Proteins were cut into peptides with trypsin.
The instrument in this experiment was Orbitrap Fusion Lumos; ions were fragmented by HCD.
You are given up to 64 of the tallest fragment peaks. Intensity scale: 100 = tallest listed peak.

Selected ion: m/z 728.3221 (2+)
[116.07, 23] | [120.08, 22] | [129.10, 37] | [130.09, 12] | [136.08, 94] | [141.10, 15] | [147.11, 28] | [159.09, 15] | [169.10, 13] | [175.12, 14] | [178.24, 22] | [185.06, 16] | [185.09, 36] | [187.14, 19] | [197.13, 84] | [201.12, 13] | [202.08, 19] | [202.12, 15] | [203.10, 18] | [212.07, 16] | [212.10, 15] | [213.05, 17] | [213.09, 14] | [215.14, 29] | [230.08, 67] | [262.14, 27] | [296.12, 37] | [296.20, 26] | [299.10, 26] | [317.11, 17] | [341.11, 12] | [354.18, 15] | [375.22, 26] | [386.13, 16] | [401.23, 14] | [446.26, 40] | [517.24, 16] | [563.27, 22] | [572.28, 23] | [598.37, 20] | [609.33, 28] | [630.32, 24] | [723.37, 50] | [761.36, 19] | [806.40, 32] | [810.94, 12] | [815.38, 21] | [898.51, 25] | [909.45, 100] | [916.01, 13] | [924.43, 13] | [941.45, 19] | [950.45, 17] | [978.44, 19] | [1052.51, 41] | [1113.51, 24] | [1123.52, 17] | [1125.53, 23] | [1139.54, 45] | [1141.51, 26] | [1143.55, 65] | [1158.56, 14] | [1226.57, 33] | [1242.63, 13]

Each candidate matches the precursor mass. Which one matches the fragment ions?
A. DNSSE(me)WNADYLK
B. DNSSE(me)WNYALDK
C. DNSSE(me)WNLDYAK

Answer: B
The b and y ions that match come to 9 for A, 12 for B and 9 for C.

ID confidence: 0.90
Ions assigned: 129.10 (y1-18); 130.09 (y1-17); 136.08 (Imm-Y); 147.11 (y1); 159.09 (Imm-W); 202.08 (a2); 212.07 (b2-18); 213.05 (b2-17); 230.08 (b2); 262.14 (y2); 299.10 (b3-18); 317.11 (b3); 375.22 (y3); 386.13 (b4-18); 446.26 (y4); 609.33 (y5); 723.37 (y6); 909.45 (y7); 1052.51 (y8); 1139.54 (y9); 1226.57 (y10)